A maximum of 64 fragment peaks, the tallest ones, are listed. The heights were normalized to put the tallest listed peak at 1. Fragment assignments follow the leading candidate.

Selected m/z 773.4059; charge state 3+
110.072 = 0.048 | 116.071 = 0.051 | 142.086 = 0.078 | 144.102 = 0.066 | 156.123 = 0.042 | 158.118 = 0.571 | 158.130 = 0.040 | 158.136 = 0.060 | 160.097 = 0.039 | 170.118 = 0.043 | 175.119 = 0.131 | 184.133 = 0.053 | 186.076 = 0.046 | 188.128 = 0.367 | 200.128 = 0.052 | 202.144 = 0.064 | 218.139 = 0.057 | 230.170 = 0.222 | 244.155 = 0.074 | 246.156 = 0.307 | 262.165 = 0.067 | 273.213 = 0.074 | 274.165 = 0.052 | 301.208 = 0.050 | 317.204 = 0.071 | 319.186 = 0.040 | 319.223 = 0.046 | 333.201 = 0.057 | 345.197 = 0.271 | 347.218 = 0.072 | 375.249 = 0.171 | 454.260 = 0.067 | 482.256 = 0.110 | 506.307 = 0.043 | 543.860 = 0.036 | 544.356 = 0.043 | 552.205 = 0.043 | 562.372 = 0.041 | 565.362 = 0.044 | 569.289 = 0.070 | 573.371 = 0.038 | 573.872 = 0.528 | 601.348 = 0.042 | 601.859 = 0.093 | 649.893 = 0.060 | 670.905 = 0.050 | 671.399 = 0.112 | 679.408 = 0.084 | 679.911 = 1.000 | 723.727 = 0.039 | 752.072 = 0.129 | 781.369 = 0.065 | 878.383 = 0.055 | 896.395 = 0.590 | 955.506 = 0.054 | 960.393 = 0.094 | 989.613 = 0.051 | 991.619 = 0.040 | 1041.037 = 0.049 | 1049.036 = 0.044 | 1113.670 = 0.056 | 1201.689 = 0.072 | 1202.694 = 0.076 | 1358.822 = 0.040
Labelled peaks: 110.072 = immonium H; 175.119 = y(1); 230.170 = intact tag; 246.156 = y(2); 317.204 = a(1); 345.197 = b(1); 454.260 = a(2); 482.256 = b(2); 565.362 = y(6)-NH3++; 569.289 = b(3); 573.872 = y(6)++; 670.905 = y(8)-H2O++; 671.399 = y(8)-NH3++; 679.911 = y(8)++; 752.072 = parent-CH4SO+++; 781.369 = b(5)-CH4SO; 896.395 = b(6)-CH4SO; 960.393 = b(6); 1113.670 = int PDK(tmt)K(tmt)GE; 1358.822 = y(8)
Ranking: {"(tmt)-DHSM(ox)EDPDK(tmt)K(tmt)GEAR": "99%"}
Molecular formula: C88[13C]12H163N24[15N]3O33S
Theoretical neutral mass: 2317.1941 Da
Error: +0.8 ppm
Cleavages seen: 7 of 13
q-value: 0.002
Protein match: (E3-independent) E2 ubiquitin-conjugating enzyme UBE2O (Ube2o, Q6ZPJ3)
Precursor neutral mass: 2317.196 Da
Order not fixed by the main ion series: M4-D6, P7-D8, K9-E12

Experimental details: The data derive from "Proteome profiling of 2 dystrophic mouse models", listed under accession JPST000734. Origin (species): Mus musculus. Sample details: strain: C57BL/6 background; material: tibialis anterior muscle; health: mixed: healthy and Duchenne muscular dystrophy models; multiplexed genotypes: wild type, mdx, mdx52 (3 mice each); fraction: IEF fraction 68. Digestion was done with trypsin. Instrument = Q Exactive; fragmentation = HCD.